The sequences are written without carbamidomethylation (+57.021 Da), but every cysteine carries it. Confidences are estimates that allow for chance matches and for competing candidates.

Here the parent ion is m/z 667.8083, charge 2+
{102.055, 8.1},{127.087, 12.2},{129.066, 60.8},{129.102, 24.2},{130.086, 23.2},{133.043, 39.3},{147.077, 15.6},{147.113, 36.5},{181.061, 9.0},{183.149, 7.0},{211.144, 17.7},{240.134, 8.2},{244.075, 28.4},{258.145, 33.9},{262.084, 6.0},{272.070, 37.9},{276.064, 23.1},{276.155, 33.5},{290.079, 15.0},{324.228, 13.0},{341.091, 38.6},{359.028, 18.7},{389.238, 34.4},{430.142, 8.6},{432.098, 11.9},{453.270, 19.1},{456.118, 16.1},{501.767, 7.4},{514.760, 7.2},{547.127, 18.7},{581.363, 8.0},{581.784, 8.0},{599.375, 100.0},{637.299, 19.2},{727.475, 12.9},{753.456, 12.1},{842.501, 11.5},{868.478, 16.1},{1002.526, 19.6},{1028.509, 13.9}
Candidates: none found

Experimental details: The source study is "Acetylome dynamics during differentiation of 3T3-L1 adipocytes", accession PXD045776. This sample is of Mus musculus origin. Recorded for this sample: strain: 3T3-L1; material: differentiating adipocyte cells; extract: acetyl-lysine peptide immunoaffinity enrichment. Proteins were subjected to digestion with trypsin. For these measurements the instrument was Q Exactive HF.